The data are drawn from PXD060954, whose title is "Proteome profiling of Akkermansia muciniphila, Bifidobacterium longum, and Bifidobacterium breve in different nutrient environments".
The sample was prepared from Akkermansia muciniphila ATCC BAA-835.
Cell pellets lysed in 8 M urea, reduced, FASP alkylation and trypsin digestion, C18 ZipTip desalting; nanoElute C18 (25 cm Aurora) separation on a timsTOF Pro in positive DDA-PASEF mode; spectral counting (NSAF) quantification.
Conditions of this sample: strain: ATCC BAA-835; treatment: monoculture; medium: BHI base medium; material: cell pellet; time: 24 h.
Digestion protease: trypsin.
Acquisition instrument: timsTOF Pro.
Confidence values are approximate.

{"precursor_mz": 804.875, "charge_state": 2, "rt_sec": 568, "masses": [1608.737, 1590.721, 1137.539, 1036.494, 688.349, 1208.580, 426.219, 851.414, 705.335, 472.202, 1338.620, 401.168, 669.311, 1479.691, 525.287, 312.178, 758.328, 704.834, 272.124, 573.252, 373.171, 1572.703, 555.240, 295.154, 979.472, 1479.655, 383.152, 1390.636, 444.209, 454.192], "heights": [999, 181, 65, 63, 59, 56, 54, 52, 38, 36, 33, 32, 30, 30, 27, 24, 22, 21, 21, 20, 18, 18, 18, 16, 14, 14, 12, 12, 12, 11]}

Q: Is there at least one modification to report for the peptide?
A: None.

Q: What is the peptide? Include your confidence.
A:
1. EAAEATGQYYVNHR (secure, 99%)

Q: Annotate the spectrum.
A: 1608.737 = parent | 1137.539 = y9 | 1036.494 = y8 | 688.349 = y5 | 1208.580 = y10 | 426.219 = y3 | 851.414 = y6 | 472.202 = b5 | 401.168 = b4 | 669.311 = y11^2+ | 1479.691 = y13 | 525.287 = y4 | 312.178 = y2 | 758.328 = b8 | 704.834 = y12^2+ | 272.124 = b3 | 573.252 = b6 | 373.171 = a4 | 555.240 = b6-18 | 295.154 = y2-17 | 979.472 = y7 | 383.152 = b4-18 | 1390.636 = y12-18 | 444.209 = a5 | 454.192 = b5-18

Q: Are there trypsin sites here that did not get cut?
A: None present.

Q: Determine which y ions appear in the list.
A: y2, y3, y4, y5, y6, y7, y8, y9, y10, y11, y12 and y13.